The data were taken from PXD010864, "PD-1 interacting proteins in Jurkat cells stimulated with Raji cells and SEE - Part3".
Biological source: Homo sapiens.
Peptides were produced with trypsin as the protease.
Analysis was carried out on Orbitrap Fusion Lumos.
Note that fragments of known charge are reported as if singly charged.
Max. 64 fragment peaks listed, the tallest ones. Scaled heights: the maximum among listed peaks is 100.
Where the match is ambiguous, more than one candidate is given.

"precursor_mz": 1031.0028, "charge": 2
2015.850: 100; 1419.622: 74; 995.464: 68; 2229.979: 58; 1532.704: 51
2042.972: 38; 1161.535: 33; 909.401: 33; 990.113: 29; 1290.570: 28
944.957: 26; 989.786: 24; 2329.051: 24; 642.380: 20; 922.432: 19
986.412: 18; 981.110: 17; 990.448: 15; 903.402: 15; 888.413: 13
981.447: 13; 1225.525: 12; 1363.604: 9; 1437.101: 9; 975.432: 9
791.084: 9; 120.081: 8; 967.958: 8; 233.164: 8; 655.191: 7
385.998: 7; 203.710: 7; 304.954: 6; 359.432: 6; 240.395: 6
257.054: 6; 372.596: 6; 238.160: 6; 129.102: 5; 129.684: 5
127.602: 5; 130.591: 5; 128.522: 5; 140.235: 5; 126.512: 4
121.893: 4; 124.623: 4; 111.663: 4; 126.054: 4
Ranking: {"TALDKIEEMEMTNSHLAK": "fairly high, 90%"}
PTMs: none
Chemical formula: C86H145N23O31S2
Theoretical neutral mass: 2059.9918 Da
Explained intensity: 30%
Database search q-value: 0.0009
Source protein: Leucine-rich repeat flightless-interacting protein 2 (LRRFIP2, Q9Y608)
Location: 688-705
Species: Homo sapiens
Measured neutral mass: 2059.991 Da
Stretches of unproven order: T1-A2, D4-K5, M9-L16, A17-K18
Explained peaks: 1161.535 y10; 1290.570 y11; 1419.622 y12; 1532.704 y13; 888.413 y15^2; 944.957 y16^2; 642.380 b6; 922.432 b16^2; 129.102 y1-H2O